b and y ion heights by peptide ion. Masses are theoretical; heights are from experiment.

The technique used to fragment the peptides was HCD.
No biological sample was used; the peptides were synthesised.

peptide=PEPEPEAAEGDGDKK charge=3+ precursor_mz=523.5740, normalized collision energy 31
147.113 146 y(1)
224.132 28 y(4)^2+
227.103 999 b(2)
275.208 264 y(2)
310.156 39 y(6)^2+
324.155 29 b(3)
374.677 37 y(7)^2+
410.196 92 y(8)^2+
445.714 45 y(9)^2+
447.256 151 y(4)
453.198 445 b(4)
550.251 102 b(5)
558.762 425 y(11)^2+
562.283 62 y(5)
619.305 469 y(6)
623.283 26 y(12)^2+
671.810 266 y(13)^2+
679.293 277 b(6)
748.347 256 y(7)
750.330 256 b(7)
819.384 180 y(8)
821.368 111 b(8)
890.421 149 y(9)
1019.464 38 y(10)

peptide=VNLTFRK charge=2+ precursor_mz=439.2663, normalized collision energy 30
147.113 127 y(1)
214.119 687 b(2)
303.214 29 y(2)
327.203 49 b(3)
332.711 92 y(5)^2+
366.214 8 b(6)^2+
389.732 321 y(6)^2+
450.282 215 y(3)
551.330 844 y(4)
664.414 999 y(5)
731.420 67 b(6)
778.457 702 y(6)

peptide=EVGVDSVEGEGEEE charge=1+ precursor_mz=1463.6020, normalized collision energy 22
277.103 39 y(2)
385.208 46 b(4)
587.267 111 b(6)
592.210 71 y(5)
649.231 422 y(6)
686.336 237 b(7)
778.274 999 y(7)
815.378 775 b(8)
872.400 155 b(9)
877.342 168 y(8)
964.374 286 y(9)
1001.442 780 b(10)
1058.464 156 b(11)
1079.401 228 y(10)
1187.506 571 b(12)
1235.491 436 y(12)
1316.549 509 b(13)

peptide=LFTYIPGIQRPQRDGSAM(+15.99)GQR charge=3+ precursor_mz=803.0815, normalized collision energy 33
175.119 467 y(1)
261.160 964 b(2)
360.199 217 y(3)
362.207 999 b(3)
525.271 225 b(4)
638.355 84 b(5)
722.325 163 y(7)
836.918 211 y(15)^2+
843.460 200 b(14)^2+
885.445 672 y(16)^2+
1024.523 94 b(18)^2+
1074.042 106 y(19)^2+

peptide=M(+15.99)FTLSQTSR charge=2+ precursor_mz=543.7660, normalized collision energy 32
175.119 199 y(1)
262.151 80 y(2)
295.111 599 b(2)
363.199 187 y(3)
396.159 221 b(3)
396.714 18 y(7)^2+
491.257 235 y(4)
578.289 935 y(5)
691.373 681 y(6)
792.421 999 y(7)
939.489 218 y(8)

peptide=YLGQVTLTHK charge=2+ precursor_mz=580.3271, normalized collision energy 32
147.113 47 y(1)
277.155 381 b(2)
284.172 220 y(2)
300.179 8 y(5)^2+
334.176 70 b(3)
349.713 8 y(6)^2+
385.219 200 y(3)
413.743 20 y(7)^2+
442.253 160 y(8)^2+
462.235 58 b(4)
498.303 93 y(4)
498.795 129 y(9)^2+
561.303 21 b(5)
599.351 322 y(5)
662.351 8 b(6)
698.420 302 y(6)
775.435 2 b(7)
826.478 63 y(7)
876.483 2 b(8)
883.500 999 y(8)
996.584 93 y(9)
1013.541 3 b(9)

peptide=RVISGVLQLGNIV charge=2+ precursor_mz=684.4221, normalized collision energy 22
118.086 4 y(1)
231.170 70 y(2)
256.177 10 b(2)
345.213 15 y(3)
363.237 6 b(7)^2+
369.261 49 b(3)
402.235 36 y(4)
427.266 26 b(8)^2+
483.808 60 b(9)^2+
512.319 49 b(10)^2+
513.314 6 b(5)
515.319 58 y(5)
569.341 289 b(11)^2+
612.383 118 b(6)
625.883 999 b(12)^2+
643.377 41 y(6)
725.467 78 b(7)
756.461 24 y(7)
853.525 113 b(8)
912.551 3 y(9)
999.583 12 y(10)
1023.631 28 b(10)
1137.674 101 b(11)
1250.758 4 b(12)

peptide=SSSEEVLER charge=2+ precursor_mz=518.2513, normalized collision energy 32
175.071 465 b(2)
175.119 249 y(1)
258.661 8 y(4)^2+
262.103 27 b(3)
304.162 232 y(2)
323.182 5 y(5)^2+
387.703 6 y(6)^2+
391.146 35 b(4)
417.246 579 y(3)
431.219 32 y(7)^2+
474.735 16 y(8)^2+
516.314 689 y(4)
520.189 36 b(5)
619.257 11 b(6)
645.357 956 y(5)
732.341 2 b(7)
774.399 488 y(6)
861.431 999 y(7)
948.463 75 y(8)

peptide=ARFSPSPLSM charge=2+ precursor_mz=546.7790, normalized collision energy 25
150.058 246 y(1)
228.146 9 b(2)
237.090 699 y(2)
323.669 10 b(6)^2+
350.174 8 y(3)
372.195 226 b(7)^2+
375.214 8 b(3)
428.737 138 b(8)^2+
447.227 258 y(4)
462.246 60 b(4)
472.253 325 b(9)^2+
534.259 7 y(5)
631.312 46 y(6)
646.331 649 b(6)
718.344 7 y(7)
856.468 999 b(8)
865.412 17 y(8)
943.500 283 b(9)

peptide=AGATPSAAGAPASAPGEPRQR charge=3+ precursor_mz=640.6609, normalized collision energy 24
129.066 13 b(2)
200.103 65 b(3)
278.669 10 y(4)^2+
301.151 177 b(4)
398.203 12 b(5)
420.228 10 y(7)^2+
556.273 15 b(7)
583.307 85 y(11)^2+
618.826 31 y(12)^2+
627.310 24 b(8)
647.337 155 y(13)^2+
682.855 178 y(14)^2+
718.374 82 y(15)^2+
761.890 113 y(16)^2+
810.416 999 y(17)^2+
860.940 18 y(18)^2+

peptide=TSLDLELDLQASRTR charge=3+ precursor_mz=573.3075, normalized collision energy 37
175.119 317 y(1)
189.087 302 b(2)
276.167 86 y(2)
359.701 19 y(6)^2+
416.243 815 y(7)^2+
417.198 65 b(4)
473.757 147 y(8)^2+
530.299 450 y(9)^2+
590.337 32 y(5)
594.820 519 y(10)^2+
651.362 890 y(11)^2+
708.876 999 y(12)^2+
718.395 34 y(6)
765.418 569 y(13)^2+
808.934 178 y(14)^2+
831.480 35 y(7)
946.506 36 y(8)

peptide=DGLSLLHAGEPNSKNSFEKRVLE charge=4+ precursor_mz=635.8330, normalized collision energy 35
148.060 993 y(1)
173.056 463 b(2)
261.145 190 y(2)
286.140 186 b(3)
322.708 27 y(5)^2+
368.703 36 b(7)^2+
373.172 124 b(4)
486.256 115 b(5)
516.314 98 y(4)
516.611 478 y(13)^3+
561.301 178 y(9)^2+
602.311 69 y(16)^3+
625.349 161 y(10)^2+
644.409 230 y(5)
647.997 999 y(17)^3+
668.865 214 y(11)^2+
685.692 338 y(18)^3+
723.387 220 y(19)^3+
725.886 162 y(12)^2+
736.399 50 b(7)
752.397 983 y(20)^3+
773.452 169 y(6)
774.412 765 y(13)^2+
790.092 138 y(21)^3+
807.436 37 b(8)
809.099 172 y(22)^3+
867.444 378 y(15)^2+
902.963 589 y(16)^2+
920.520 109 y(7)
971.492 323 y(17)^2+
993.500 81 b(10)
1007.552 155 y(8)
1028.035 56 y(18)^2+
1121.595 239 y(9)